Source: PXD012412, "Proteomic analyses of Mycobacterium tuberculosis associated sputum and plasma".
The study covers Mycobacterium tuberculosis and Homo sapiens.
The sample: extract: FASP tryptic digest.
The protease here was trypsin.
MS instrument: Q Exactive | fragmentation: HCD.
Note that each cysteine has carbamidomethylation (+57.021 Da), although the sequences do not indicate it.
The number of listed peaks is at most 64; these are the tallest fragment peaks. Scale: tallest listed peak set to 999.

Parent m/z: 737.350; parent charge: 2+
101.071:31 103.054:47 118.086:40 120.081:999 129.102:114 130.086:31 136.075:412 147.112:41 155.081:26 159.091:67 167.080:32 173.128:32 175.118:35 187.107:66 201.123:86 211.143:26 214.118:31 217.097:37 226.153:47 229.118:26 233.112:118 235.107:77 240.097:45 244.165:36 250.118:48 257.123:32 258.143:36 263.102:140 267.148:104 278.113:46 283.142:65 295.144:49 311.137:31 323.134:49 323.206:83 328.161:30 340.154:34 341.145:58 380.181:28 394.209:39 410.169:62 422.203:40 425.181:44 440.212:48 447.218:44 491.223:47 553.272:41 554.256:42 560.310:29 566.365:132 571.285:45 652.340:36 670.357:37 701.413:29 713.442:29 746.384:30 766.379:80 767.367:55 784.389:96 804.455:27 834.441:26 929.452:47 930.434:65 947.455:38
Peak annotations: immonium F (120.08) | immonium Y (136.08) | internal FD (263.10) | y2 (233.11) | internal FF-CO (267.15) | b8 (784.39) | internal TV (201.12) | b8-H2O (766.38) | internal FD-CO (235.11) | internal YF-CO (283.14) | b9-NH3 (930.43) | internal FFD (410.17) | b3-NH3 (341.15) | b8-NH3 (767.37) | internal FF (295.14) | internal NY-CO (250.12) | b4-NH3 (440.21) | b9-H2O (929.45) | internal NY (278.11) | b2-NH3 (240.10) | b6 (571.29) | internal NYF (425.18) | b6-NH3 (554.26) | b6-H2O (553.27) | y1 (118.09) | b9 (947.46) | b7 (670.36) | b7-H2O (652.34) | internal TVG (258.14) | b2 (257.12) | internal TV-CO (173.13) | a1 (101.07) | internal VN (214.12) | internal YF (311.14) | internal GGVN (328.16) | y3 (380.18)
Potential peptides:
1. QQTVGGVNYFFDV - 0.99
Formula: C68H96N16O21 | Monoisotopic mass: 1472.6936 Da | Organism: Homo sapiens | Measured neutral mass: 1472.685 Da | Specificity: one end was not made by the enzyme | Order not shown by the fragments: T3-G6